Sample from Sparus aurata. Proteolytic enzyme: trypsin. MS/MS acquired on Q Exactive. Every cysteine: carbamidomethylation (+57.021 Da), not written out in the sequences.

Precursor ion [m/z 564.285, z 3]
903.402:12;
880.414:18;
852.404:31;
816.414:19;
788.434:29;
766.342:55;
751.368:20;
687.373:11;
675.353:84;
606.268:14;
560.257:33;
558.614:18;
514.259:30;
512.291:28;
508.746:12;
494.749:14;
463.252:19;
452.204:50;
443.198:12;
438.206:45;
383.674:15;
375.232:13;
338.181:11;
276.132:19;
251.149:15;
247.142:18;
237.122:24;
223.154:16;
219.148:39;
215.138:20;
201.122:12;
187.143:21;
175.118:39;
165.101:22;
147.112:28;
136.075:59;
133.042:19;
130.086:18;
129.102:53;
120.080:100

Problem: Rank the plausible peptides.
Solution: LREDHDHIYHLSR (prob. 99%)

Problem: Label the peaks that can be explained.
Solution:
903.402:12 b7;
880.414:18 ?;
852.404:31 ?;
816.414:19 ?;
788.434:29 y6;
766.342:55 b6;
751.368:20 ?;
687.373:11 ?;
675.353:84 y5;
606.268:14 ?;
560.257:33 ?;
558.614:18 ?;
514.259:30 b4;
512.291:28 y4;
508.746:12 b8 2+;
494.749:14 ?;
463.252:19 y7 2+;
452.204:50 b7 2+;
443.198:12 b7-H2O 2+;
438.206:45 ?;
383.674:15 b6 2+;
375.232:13 y3;
338.181:11 y5 2+;
276.132:19 ?;
251.149:15 int(HI);
247.142:18 ?;
237.122:24 ?;
223.154:16 int(HI-CO);
219.148:39 ?;
215.138:20 ?;
201.122:12 int(LS);
187.143:21 ?;
175.118:39 y1;
165.101:22 ?;
147.112:28 ?;
136.075:59 Y immonium;
133.042:19 ?;
130.086:18 ?;
129.102:53 ?;
120.080:100 ?

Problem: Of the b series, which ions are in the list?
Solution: b4, b6, b7 and b8.

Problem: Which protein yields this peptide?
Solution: Periplakin (PPL, A0A671V0I1), residues 113 to 125.